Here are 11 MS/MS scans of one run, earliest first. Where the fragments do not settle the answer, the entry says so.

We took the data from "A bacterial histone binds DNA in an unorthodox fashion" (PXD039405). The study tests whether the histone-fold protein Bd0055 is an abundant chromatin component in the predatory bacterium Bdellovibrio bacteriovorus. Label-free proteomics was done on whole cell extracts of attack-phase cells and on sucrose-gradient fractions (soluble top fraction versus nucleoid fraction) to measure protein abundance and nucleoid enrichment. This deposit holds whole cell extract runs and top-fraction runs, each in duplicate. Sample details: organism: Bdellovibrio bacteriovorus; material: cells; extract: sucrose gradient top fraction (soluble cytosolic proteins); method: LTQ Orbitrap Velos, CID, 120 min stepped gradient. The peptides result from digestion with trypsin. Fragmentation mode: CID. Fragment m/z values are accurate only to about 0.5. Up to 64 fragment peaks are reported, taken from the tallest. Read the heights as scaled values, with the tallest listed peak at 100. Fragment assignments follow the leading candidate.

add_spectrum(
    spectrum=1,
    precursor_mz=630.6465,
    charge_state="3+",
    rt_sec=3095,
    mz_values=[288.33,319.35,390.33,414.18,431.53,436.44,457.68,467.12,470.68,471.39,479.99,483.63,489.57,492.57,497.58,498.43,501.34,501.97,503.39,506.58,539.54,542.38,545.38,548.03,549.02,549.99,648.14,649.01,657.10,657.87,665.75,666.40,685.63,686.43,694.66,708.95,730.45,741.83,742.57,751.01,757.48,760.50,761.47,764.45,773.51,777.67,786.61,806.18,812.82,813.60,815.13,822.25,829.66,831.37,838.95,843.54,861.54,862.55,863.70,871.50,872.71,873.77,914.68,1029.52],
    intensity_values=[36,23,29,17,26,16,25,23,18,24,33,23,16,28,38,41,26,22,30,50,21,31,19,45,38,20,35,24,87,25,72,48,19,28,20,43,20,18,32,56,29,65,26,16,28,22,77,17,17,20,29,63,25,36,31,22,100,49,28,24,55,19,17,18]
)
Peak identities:
319.35  y3 +ATK
390.33  y4 +A
503.39  y5 +L
760.50  y8 +EAG
861.54  y9 +T
431.53  y9^2
467.12  y10^2 +A
686.43  b5
757.48  b6 +A
871.50  b7 +N
436.44  b7^2
479.99  b8^2 +S
1029.52  b9 +A
665.75  b12^2 +TEA
694.66  b13^2 +G
751.01  b14^2 +L
786.61  b15^2 +A
822.25  b16^2 +A
872.71  b17^2 +T
761.47  y8 M+1
862.55  y9 M+1
Interpretation: DQEK(+57.02)QANSATEAGLAATK (low, 55%); D(+57.02)QEKQANSATEAGLAATK (very low, 5%); DQE(+57.02)KQANSATEAGLAATK (very low, 5%)

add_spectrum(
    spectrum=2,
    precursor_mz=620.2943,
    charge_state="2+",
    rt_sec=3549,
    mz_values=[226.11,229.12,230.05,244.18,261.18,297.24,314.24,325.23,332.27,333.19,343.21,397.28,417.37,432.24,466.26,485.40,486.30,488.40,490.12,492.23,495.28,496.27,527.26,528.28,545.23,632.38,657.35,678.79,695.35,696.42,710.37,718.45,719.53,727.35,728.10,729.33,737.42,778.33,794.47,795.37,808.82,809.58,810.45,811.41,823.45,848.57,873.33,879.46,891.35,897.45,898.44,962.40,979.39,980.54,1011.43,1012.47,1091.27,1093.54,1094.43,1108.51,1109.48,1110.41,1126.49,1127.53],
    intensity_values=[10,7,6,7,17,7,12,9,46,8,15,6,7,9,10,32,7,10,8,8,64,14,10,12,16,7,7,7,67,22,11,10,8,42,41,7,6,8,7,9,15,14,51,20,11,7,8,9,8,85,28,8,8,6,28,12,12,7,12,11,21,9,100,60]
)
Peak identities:
261.18  y2 +NK
332.27  y3 +A
495.28  y4 +Y
695.35  y6 +SL
810.45  y7 +D
897.45  y8 +S
1011.43  y9 +N
1126.49  y10 +N(+0.98)
229.12  b2 +IN(+0.98)
343.21  b3 +N
545.23  b5 +SD
632.38  b6 +S
979.39  b9 +LYA
1093.54  b10 +N
244.18  y2-NH3
314.24  y3-H2O
879.46  y8-H2O
1108.51  y10-H2O
1109.48  y10-NH3
325.23  b3-H2O
527.26  b5-H2O
528.28  b5-NH3
727.35  b7-H2O
891.35  b8-NH3
962.40  b9-NH3
496.27  y4 M+1
696.42  y6 M+1
811.41  y7 M+1
898.44  y8 M+1
980.54  b9 M+1
1012.47  y9 M+1
1110.41  y10-NH3 M+1
1127.53  y10 M+1
Interpretation: IN(+0.98)NSDSLYANK (high, 85%); INN(+0.98)SDSLYANK (very low, 10%)

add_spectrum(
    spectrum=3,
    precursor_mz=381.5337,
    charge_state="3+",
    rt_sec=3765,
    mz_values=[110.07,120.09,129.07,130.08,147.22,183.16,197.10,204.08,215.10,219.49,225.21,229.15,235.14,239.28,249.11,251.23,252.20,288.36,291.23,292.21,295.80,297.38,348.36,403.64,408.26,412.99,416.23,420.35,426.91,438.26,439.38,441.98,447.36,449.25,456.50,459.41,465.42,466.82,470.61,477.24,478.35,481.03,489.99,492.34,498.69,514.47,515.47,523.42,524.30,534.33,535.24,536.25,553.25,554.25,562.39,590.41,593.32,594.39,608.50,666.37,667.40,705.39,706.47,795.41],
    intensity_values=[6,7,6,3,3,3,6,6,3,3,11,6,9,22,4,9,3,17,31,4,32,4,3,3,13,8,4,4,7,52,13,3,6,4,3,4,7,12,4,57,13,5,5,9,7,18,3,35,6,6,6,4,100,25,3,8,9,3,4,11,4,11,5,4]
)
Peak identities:
147.22  y1 +K
204.08  y2 +G
291.23  y3 +S
438.26  y4 +F
553.25  y5 +D
666.37  y6 +I
795.41  y7 +E
466.82  y8^2 +H
523.42  y9^2 +L
348.36  b3 +PLH
477.24  b4 +E
239.28  b4^2
590.41  b5 +I
295.80  b5^2
705.39  b6 +D
426.91  b7^2 +F
514.47  y9-H2O^2
183.16  a2
110.07  H immonium
120.09  F immonium
439.38  y4 M+1
478.35  b4 M+1
554.25  y5 M+1
667.40  y6 M+1
706.47  b6 M+1
Interpretation: PLHEIDFSGK (very high, 99%)

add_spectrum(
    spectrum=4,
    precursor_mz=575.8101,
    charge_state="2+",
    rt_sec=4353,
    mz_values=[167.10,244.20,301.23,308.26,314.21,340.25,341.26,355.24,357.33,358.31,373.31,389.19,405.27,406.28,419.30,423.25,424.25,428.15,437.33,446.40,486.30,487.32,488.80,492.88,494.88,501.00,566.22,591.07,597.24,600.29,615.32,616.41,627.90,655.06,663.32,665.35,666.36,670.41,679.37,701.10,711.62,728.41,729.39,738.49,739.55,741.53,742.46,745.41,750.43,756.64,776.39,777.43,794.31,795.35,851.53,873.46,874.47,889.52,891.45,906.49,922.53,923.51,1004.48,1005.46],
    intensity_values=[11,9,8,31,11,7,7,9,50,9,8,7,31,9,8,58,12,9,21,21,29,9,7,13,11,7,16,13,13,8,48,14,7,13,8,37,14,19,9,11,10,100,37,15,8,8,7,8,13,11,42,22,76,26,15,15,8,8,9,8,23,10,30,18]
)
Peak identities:
357.33  y3 +PIK
486.30  y4 +E
615.32  y5 +E
308.26  y5^2
728.41  y6 +L
922.53  y7 +H(+57.02)
423.25  b3 +DIH(+57.02)
665.35  b5 +LE
794.31  b6 +E
891.45  b7 +P
446.40  b7^2
1004.48  b8 +I
340.25  y3-NH3
405.27  b3-H2O
776.39  b6-H2O
873.46  b7-H2O
358.31  y3 M+1
406.28  b3-H2O M+1
424.25  b3 M+1
487.32  y4 M+1
616.41  y5 M+1
666.36  b5 M+1
729.39  y6 M+1
777.43  b6-H2O M+1
795.35  b6 M+1
874.47  b7-H2O M+1
923.51  y7 M+1
1005.46  b8 M+1
Interpretation: DIH(+57.02)LEEPIK (moderate, 70%)

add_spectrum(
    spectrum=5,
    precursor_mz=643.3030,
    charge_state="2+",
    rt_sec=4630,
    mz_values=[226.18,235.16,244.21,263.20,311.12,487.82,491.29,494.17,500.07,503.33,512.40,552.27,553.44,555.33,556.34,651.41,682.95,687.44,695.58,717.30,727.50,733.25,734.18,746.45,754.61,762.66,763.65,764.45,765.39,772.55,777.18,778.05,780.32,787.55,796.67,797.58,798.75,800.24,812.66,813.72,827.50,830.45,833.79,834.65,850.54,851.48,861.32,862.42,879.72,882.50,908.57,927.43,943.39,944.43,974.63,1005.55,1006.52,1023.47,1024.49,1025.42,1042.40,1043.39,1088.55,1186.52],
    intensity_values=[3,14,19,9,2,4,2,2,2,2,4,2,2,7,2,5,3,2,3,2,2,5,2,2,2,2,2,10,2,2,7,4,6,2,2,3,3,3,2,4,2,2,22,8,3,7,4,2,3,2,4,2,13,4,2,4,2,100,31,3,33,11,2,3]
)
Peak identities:
244.21  y2 +PK
651.41  y5 +EYD
851.48  y7 +SL
908.57  y8 +G
1023.47  y9 +N(+0.98)
512.40  y9^2
1186.52  y10 +Y
263.20  b2 +VY
927.43  b8
1042.40  b9 +D
226.18  y2-H2O
1005.55  y9-H2O
235.16  a2
764.45  y6 or b7
1024.49  y9 M+1
1043.39  b9 M+1
Interpretation: VYN(+0.98)GSLEYDPK (very high, 98%)

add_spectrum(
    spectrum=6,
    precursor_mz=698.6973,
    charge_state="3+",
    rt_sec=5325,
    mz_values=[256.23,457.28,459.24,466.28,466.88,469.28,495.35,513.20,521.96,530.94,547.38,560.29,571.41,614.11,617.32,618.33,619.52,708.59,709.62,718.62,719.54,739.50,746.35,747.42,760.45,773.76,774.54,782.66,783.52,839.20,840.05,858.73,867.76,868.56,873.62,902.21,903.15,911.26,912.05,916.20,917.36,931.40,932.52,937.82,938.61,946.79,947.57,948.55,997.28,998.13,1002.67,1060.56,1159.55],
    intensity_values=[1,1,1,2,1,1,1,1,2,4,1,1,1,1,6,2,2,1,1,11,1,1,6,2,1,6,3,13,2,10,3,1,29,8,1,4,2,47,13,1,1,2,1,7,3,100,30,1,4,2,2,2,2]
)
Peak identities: no ion series assigned
Interpretation: unknown

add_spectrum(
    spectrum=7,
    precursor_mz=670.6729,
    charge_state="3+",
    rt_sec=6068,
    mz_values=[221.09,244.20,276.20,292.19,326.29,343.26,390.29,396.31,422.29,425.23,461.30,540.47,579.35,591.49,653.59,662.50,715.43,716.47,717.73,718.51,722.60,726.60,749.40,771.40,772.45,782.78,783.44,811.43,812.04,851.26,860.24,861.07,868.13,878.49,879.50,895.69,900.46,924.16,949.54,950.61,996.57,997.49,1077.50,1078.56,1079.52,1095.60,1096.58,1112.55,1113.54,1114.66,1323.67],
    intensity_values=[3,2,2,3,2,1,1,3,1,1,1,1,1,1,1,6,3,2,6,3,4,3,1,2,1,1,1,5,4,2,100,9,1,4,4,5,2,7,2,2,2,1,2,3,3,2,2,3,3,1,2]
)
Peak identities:
1079.52  y9
1323.67  y11 +PF
662.50  y11^2
726.60  y12^2 +Q
811.43  y14^2 +GL
860.24  y15^2 +P
895.69  y16^2 +A
221.09  b2 +YG
292.19  b3 +A
Interpretation: YGAPGLQPFSMTK(+57.02)AVEEK (moderate, 70%)

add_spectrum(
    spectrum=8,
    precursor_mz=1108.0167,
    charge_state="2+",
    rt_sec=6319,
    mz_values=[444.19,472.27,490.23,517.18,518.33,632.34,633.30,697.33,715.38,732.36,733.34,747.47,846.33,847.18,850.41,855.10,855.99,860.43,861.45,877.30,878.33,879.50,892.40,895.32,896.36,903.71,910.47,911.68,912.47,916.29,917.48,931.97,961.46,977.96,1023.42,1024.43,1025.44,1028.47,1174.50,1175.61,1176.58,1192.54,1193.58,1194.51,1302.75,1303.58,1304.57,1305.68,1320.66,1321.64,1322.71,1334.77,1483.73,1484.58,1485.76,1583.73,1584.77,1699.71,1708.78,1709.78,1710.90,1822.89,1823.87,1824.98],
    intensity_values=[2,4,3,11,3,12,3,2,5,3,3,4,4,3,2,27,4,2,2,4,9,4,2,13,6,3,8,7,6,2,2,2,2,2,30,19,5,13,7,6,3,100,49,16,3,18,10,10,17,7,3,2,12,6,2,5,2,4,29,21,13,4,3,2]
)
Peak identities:
517.18  y5
632.34  y6 +N(+0.98)
747.47  y7 +D
910.47  y8 +Y
1024.43  y9 +N
1192.54  y11 +PA
1320.66  y12 +Q
1483.73  y13 +Y
1708.78  y15 +PQ
855.10  y15^2
1822.89  y16 +N
732.36  b7
895.32  b8 +Y
1023.42  b9 +Q
1583.73  b14
892.40  y8-H2O
1302.75  y12-H2O
1303.58  y12-NH3
490.23  b5-NH3
715.38  b7-NH3
877.30  b8-H2O
878.33  b8-NH3
518.33  y5 M+1
633.30  y6 M+1
879.50  b8-NH3 M+1
896.36  b8 M+1
1025.44  y9 M+1
1193.58  y11 M+1
1304.57  y12-NH3 M+1
1321.64  y12 M+1
1484.58  y13 M+1
1584.77  b14 M+1
1709.78  y15 M+1
1823.87  y16 M+1
Interpretation: GYTANPQYQPANYDN(+0.98)GLSLK (high, 85%)

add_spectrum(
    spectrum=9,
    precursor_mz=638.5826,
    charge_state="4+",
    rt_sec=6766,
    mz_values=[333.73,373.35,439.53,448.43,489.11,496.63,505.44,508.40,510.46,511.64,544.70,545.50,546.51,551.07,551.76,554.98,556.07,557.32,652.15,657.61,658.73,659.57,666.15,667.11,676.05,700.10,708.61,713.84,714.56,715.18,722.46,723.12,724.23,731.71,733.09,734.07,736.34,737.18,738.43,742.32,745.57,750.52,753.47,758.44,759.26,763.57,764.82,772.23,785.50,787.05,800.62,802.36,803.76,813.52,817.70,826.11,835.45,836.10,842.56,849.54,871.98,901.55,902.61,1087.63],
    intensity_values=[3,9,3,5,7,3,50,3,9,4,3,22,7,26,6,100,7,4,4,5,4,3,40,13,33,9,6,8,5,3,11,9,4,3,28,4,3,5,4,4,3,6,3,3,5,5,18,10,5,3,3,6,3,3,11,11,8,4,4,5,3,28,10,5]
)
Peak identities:
373.35  y3 +PTR
510.46  y4 +H
505.44  y9^2
554.98  y10^2 +V
676.05  y12^2 +EL
733.09  y13^2 +N
826.11  y14^2 +W
551.07  y14^3
764.82  y20^3
545.50  b4
745.57  b6 +EA
901.55  b8 +GV
666.15  b11^2 +WNE
722.46  b12^2 +L
772.23  b13^2 +V
785.50  b7-NH3
713.84  b12-H2O^2 or b12-NH3^2
511.64  y4 M+1
546.51  b4 M+1
902.61  b8 M+1
Interpretation: LFVK(+57.02)EAGVWNELVNNDGVHPTR (moderate, 70%)

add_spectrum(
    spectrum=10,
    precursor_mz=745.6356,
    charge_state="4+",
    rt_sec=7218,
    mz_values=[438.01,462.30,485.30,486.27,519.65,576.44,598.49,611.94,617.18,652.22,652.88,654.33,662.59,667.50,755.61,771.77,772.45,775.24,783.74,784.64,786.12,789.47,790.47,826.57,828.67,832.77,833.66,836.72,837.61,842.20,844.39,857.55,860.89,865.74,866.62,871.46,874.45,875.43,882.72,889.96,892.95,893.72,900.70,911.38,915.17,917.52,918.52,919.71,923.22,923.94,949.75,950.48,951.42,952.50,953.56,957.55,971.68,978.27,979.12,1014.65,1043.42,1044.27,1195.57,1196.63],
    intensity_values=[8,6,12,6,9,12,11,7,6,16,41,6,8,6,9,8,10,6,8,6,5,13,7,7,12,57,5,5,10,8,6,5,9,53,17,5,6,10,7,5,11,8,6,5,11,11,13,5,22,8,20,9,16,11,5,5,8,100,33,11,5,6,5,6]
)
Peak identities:
789.47  y7
1195.57  y11
598.49  y11^2
783.74  y14^2 +ELE
865.74  y15^2 +Y
915.17  y16^2 +V
971.68  y17^2 +L
832.77  y22^3
951.42  y25^3 +LQD
485.30  b4
462.30  b8^2
519.65  b9^2 +D
576.44  b10^2 +L
771.77  b13^2 +VYE
828.67  b14^2 +L
892.95  b15^2 +E
949.75  b17^2 +GG
1014.65  b18^2 +E
790.47  y7 M+1
Interpretation: KLQDPFGHDLVYELEGGEYSLK(+57.02)SLGK (low, 60%); KLQDPFGHDLVYELEGGEYSLKSLGK(+57.02) (very low, 5%)

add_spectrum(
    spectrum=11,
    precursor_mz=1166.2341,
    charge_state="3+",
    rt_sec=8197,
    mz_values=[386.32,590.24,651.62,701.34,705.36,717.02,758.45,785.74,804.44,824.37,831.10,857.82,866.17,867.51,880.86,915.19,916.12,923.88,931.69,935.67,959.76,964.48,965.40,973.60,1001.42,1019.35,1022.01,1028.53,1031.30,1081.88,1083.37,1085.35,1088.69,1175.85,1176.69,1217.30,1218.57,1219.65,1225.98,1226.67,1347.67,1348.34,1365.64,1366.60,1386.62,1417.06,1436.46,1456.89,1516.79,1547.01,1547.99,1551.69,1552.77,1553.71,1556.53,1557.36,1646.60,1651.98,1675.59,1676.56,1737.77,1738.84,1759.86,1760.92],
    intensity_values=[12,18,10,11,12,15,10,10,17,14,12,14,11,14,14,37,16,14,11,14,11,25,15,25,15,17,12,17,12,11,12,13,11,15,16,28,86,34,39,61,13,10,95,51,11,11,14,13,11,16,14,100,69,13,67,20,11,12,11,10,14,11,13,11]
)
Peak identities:
386.32  y4
701.34  y7 +DAE
1218.57  y12
1365.64  y13 +F
1436.46  y14 +A
1551.69  y15 +N(+0.98)
1737.77  y17 +SV
804.44  b7
1386.62  b12
758.45  b13^2 +E
1646.60  b14 +M
1759.86  b15 +L
923.88  b16^2 +S
973.60  b17^2 +V
1031.30  b18^2 +N(+0.98)
1175.85  b21^2 +AFA
1225.98  b22^2 +T
1556.53  b28^2
1028.53  y10-H2O
915.19  b16-H2O^2
964.48  b17-H2O^2
1022.01  b18-H2O^2
1217.30  b22-H2O^2
1219.65  y12 M+1
1366.60  y13 M+1
1552.77  y15 M+1
1738.84  y17 M+1
1760.92  b15 M+1
Interpretation: VDPELHIPENIEEMLSVN(+0.98)AFATPTFDAEPAAK (high, 95%)